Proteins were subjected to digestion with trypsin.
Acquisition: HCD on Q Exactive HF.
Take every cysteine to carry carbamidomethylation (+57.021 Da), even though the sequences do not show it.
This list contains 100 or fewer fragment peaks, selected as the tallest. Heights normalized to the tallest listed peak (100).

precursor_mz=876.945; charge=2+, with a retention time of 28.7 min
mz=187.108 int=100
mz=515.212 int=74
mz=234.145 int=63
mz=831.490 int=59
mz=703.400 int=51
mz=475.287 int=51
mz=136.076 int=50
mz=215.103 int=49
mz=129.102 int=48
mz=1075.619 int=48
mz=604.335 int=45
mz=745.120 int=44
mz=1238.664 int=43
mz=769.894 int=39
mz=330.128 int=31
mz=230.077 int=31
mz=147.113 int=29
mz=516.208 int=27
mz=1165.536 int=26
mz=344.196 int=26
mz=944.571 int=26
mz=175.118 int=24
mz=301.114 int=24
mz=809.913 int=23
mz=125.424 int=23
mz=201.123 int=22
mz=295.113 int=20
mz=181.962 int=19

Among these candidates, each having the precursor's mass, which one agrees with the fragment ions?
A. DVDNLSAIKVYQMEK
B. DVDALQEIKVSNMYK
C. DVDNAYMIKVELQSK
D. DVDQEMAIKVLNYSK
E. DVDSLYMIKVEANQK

C

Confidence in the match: 99%
Fragment ions: 147.113 y1 | 234.145 y2 | 475.287 y4 | 604.335 y5 | 703.400 y6 | 831.490 y7 | 944.571 y8 | 1075.619 y9 | 1238.664 y10 | 769.894 y13 2+ | 215.103 b2 | 330.128 b3 | 515.212 b5 | 129.102 y1-H2O | 344.196 y3-H2O | 187.108 a2 | 230.077 int. DN | 295.113 int. YM | 301.114 int. DNA | 136.076 Imm-Y